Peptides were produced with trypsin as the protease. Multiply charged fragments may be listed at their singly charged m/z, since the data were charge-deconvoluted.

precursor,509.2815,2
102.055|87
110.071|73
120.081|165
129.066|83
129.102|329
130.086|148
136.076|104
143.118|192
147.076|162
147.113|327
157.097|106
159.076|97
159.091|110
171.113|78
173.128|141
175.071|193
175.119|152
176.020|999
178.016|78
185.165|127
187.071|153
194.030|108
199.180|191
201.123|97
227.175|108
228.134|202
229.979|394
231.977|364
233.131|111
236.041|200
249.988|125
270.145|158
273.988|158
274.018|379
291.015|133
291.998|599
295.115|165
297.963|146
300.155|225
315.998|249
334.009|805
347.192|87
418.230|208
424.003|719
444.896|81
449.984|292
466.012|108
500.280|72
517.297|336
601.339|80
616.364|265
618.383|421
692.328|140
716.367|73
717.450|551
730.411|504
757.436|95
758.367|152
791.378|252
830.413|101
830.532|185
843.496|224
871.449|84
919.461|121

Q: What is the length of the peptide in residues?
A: It contains 10 residues.

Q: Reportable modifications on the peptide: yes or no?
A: Negative.

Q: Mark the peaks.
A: y1 +K 147.113, y3 +AE 347.192, y4 +A 418.230, y5 +V 517.297, y6 +V 616.364, y7 +N 730.411, y8 +L 843.496, b2 +SS 175.071, b9 871.449, y1-H2O 129.102, y1-NH3 130.086, b3-H2O 270.145, a2 147.076, precursor-H2O++ 500.280, immonium E 102.055

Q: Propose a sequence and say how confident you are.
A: SSLNVVAAEK
Confidence in the match: almost certain, 99%

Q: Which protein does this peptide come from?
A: DNA topoisomerase 6 subunit A (LOC104226067, A0A1U7WG64, Nicotiana sylvestris), residues 191 to 200; number of other genes with the same peptide: 2.

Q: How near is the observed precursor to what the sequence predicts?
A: From the calculated m/z, 509.2824, an error of -1.7 ppm follows.